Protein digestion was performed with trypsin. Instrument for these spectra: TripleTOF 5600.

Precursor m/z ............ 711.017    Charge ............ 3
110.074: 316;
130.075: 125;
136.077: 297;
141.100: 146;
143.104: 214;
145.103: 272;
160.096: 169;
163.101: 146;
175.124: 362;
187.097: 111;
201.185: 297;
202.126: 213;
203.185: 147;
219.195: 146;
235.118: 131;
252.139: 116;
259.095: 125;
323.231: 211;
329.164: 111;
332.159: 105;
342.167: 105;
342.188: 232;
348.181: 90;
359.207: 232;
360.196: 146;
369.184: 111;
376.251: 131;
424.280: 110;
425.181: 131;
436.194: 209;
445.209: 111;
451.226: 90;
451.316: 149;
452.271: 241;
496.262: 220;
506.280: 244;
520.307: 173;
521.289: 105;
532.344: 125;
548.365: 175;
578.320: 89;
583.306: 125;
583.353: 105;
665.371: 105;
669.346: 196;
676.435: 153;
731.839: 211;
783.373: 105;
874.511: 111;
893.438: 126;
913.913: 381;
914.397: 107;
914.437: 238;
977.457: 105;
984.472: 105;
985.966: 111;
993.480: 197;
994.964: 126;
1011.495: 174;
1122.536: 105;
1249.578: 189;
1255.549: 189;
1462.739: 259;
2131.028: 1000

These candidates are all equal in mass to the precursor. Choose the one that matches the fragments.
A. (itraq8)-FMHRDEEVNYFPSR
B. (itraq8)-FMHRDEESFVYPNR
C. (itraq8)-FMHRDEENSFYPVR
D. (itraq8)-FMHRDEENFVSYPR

A
Matched fragment ions of the b and y series: 8 for A, 4 for B, 4 for C and 4 for D.

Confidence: 0.99
Annotated peaks: 359.21 is y3, 506.28 is y4, 669.35 is y5, 783.37 is y6, 1011.50 is y8, 1255.55 is y10, 496.26 is b5^2+, 1249.58 is b7, 1462.74 is b9, 993.48 is y8-H2O, 1122.54 is y9-H2O, 424.28 is a1, 110.07 is immonium H, 136.08 is immonium Y